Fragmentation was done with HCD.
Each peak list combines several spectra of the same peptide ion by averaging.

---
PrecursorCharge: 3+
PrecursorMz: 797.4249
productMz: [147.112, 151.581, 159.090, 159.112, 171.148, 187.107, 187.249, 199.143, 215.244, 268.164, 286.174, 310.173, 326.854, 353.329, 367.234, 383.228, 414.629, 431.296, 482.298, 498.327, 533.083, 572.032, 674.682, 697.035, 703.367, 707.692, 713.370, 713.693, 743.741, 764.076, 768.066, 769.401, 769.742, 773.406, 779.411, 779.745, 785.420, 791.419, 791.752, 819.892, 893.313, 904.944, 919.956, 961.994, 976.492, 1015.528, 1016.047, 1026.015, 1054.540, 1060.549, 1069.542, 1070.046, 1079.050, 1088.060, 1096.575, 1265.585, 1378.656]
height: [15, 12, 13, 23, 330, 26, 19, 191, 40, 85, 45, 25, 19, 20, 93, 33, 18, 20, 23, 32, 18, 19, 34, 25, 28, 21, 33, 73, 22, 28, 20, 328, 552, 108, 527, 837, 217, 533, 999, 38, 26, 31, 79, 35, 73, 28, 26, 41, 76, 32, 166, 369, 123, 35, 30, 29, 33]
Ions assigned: 147.112 is y1 | 310.173 is y2 | 1096.575 is y17++ | 199.143 is b2 | 286.174 is b3 | 498.327 is b5 | 1088.060 is y17-NH3++ | 268.164 is b3-H2O | 367.234 is b4-H2O | 171.148 is a2 | 791.419 is parent-H2O+++ | 791.752 is parent-NH3+++ | 159.090 is immonium W
Best match: VVSVLTVLHQDWLNGK[Hex]EYK (0.85)
Chemical formula: C109H172N26O34
Explained intensity: 36%
Bond coverage: 5 of 18
Stretches of unproven order: V4-L5, T6-E17